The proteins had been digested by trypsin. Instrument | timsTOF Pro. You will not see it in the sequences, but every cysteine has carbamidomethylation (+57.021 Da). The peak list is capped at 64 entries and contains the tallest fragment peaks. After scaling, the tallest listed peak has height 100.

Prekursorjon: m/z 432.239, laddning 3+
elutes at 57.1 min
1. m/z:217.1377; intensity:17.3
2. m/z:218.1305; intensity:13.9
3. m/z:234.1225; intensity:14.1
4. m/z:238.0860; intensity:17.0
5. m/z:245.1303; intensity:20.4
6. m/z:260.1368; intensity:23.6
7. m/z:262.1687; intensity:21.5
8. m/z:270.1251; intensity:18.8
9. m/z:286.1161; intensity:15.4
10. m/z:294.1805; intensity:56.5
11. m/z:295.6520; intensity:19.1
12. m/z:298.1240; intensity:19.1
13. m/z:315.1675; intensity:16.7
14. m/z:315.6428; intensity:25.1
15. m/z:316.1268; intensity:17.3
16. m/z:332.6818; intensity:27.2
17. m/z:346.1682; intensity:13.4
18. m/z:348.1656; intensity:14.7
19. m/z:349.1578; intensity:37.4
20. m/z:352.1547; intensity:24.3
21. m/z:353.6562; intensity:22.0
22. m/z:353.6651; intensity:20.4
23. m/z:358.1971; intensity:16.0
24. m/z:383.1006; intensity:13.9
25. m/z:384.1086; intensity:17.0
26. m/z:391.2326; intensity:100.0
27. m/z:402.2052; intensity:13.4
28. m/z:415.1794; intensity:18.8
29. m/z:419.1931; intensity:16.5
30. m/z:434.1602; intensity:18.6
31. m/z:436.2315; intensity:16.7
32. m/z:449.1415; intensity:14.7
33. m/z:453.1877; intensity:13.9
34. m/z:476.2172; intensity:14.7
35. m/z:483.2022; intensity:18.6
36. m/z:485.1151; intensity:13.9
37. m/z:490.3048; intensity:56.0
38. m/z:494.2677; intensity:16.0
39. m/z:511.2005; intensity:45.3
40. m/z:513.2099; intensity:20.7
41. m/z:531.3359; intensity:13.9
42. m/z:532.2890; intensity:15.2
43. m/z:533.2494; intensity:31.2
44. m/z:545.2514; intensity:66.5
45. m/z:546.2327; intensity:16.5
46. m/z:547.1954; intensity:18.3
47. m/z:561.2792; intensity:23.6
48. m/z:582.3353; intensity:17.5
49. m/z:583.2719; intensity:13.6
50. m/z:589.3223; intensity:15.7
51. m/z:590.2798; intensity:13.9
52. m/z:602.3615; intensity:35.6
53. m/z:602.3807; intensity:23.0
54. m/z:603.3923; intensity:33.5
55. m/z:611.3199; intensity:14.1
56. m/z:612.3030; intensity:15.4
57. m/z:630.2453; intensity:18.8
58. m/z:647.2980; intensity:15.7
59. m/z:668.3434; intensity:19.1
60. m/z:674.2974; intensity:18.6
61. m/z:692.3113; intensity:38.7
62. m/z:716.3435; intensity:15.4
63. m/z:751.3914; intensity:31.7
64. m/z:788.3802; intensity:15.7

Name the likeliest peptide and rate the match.
  MKGNNFIVPFK (99%)

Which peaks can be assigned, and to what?
y(2)	294.1805
y(3)	391.2326
y(4)	490.3048
y(5)	603.3923
y(10)²⁺	582.3353
b(5)	545.2514
b(6)	692.3113
b(6)-H2O	674.2974
b(7)-NH3	788.3802
int(GNN)	286.1161

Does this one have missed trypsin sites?
The chain stayed uncut after K2, which makes 1.

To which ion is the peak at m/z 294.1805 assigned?
Assignment for m/z 294.1805: y(2), i.e. the last 2 residues (FK), charge 1+.